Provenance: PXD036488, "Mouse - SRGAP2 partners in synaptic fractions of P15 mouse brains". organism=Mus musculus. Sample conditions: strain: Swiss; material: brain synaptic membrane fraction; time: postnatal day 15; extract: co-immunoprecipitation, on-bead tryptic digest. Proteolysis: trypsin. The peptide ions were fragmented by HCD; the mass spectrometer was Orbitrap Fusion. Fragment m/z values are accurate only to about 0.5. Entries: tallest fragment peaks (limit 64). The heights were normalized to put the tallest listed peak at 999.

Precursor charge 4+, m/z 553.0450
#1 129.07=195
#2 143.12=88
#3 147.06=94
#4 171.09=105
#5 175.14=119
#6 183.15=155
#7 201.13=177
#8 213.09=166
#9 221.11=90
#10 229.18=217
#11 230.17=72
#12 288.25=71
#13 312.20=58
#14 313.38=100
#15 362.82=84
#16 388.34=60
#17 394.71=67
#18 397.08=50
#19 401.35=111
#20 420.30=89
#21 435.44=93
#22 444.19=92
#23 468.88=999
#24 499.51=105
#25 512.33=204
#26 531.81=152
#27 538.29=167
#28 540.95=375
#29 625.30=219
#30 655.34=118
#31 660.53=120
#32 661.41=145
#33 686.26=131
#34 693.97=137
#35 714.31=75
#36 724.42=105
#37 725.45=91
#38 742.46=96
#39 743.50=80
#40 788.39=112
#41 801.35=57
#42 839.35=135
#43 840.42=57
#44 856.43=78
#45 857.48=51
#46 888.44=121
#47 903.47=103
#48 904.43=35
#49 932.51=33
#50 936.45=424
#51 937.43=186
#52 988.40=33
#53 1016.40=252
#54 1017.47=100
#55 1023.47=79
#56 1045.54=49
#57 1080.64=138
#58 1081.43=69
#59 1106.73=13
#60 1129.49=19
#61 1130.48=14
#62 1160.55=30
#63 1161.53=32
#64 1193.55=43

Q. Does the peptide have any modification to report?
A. Nope.

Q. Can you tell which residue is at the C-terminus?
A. The residue is arginine (R).

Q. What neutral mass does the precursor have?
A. Neutral mass: 2208.151 Da; formula: (m/z − 1.00728) × 4.

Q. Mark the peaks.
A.
y1 +R 175.14
y2 +I 288.25
y3 +L 401.35
y4 +H 538.29
y5 +S 625.30
y5(2+) 313.38
y6 +V 724.42
y6(2+) 362.82
y7 +D 839.35
y7(2+) 420.30
y8 +P 936.45
y8(2+) 468.88
y9 +S 1023.47
y9(2+) 512.33
y10 +G 1080.64
y10(2+) 540.95
y11 +L 1193.55
y12(2+) +Q 661.41
y14(3+) +SS 499.51
b2 +LD 229.18
b6 714.31
b7 +S 801.35
b8 +S 888.44
b9 +Q 1016.40
b10 +L 1129.49
y10-H2O(2+) 531.81
a9 988.40
a2 or y3(2+) 201.13
b13(2+) or a6 686.26
y7 iso1 840.42
y8 iso1 937.43
b9 iso1 1017.47
b10 iso1 1130.48

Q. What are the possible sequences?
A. LDLERSSSQLGSPDVSHLIR
Confidence: 0.99

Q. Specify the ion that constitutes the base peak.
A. The identity of the m/z 468.88 peak is y8(2+): the last 8 residues (PDVSHLIR), charge 2+.